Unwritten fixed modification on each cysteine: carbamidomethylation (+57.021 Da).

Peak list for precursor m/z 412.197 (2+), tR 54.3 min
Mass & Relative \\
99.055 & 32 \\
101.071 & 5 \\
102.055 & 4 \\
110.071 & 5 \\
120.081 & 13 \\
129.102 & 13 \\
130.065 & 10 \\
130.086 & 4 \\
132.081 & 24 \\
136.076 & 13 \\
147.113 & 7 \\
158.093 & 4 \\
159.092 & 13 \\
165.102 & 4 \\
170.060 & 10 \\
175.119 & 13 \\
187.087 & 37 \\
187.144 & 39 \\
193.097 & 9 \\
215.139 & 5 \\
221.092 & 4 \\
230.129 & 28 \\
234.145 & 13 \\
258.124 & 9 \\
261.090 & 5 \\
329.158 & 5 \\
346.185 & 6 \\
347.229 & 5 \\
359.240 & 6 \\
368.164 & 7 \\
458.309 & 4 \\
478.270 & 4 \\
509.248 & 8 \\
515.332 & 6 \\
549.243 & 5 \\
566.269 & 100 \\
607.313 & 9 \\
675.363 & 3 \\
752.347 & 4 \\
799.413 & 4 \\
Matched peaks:
136.076 → immonium Y
158.093 → y1-NH3
159.092 → immonium W
175.119 → y1
193.097 → internal GY-CO
221.092 → internal GY
230.129 → a2
258.124 → b2
329.158 → y3-NH3
346.185 → y3
368.164 → y6-NH3^2
509.248 → y4
549.243 → y5-NH3
566.269 → y5
752.347 → y6
Top candidate: AWGYNGR
Match probability: 99%
Elemental formula: C37H50N12O10 | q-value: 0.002 | Precursor neutral mass: 822.379 Da | Cleavage: one end was not made by the enzyme | Residues the ladder does not order: N5-G6

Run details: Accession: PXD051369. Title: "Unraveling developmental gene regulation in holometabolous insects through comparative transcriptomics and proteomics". This one is from Bombyx mori. Experimental condition: material: whole animal; time: egg, freshly laid (white); stage: egg. Digestion: trypsin. Fragmentation by HCD; spectra measured on Orbitrap Exploris 480.